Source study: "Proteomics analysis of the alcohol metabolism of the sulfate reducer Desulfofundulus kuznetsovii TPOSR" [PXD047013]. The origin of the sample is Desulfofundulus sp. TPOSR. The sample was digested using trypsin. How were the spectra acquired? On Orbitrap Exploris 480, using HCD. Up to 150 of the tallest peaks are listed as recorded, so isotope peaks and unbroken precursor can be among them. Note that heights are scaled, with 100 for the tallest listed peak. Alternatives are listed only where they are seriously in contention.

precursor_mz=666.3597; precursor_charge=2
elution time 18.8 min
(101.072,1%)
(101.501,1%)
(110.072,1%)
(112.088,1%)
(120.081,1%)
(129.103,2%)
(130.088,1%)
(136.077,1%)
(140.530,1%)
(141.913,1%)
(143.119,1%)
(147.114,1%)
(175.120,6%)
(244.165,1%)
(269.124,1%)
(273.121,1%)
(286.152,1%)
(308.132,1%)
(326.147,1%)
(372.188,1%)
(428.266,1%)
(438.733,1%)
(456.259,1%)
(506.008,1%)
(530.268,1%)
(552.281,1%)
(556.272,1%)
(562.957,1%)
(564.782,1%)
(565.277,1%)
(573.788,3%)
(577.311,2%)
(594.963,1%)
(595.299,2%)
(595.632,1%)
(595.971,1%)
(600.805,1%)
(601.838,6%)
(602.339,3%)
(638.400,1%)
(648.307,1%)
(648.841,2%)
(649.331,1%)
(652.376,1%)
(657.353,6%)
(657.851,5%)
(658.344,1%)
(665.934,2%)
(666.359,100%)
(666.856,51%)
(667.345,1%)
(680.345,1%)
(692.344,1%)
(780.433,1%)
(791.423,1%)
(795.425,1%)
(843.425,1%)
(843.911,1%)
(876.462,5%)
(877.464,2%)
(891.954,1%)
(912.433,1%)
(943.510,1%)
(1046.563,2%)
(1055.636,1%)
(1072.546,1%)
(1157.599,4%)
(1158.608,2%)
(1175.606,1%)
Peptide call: ERGIPVQYVDR, probability 0.99
Modified residues: none | Calculated mass: 1330.6993 Da | Mass error: +4.1 ppm | Matched intensity: 86% | Backbone bonds with an ion: 7 of 10 | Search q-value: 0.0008 | Order not fixed by the main ion series: G3-I4, P5-V6, V9-D10
Peak identities: {"666.359": "parent++", "666.856": "parent++ isotope", "657.353": "parent-H2O++", "601.838": "y10++", "175.120": "y1", "657.851": "parent-H2O++ isotope", "876.462": "y7", "1157.599": "b10", "602.339": "y10++ isotope", "1046.563": "y9", "1158.608": "b10 isotope", "877.464": "y7 isotope", "780.433": "b7", "652.376": "b6", "136.077": "imm Y", "286.152": "b2", "326.147": "b3-NH3", "456.259": "b4", "680.345": "y5", "269.124": "b2-NH3", "273.121": "y2-NH3", "438.733": "y7++", "943.510": "b8", "112.088": "imm R-NH3", "552.281": "y4", "372.188": "y3-NH3", "101.072": "imm Q", "428.266": "a4"}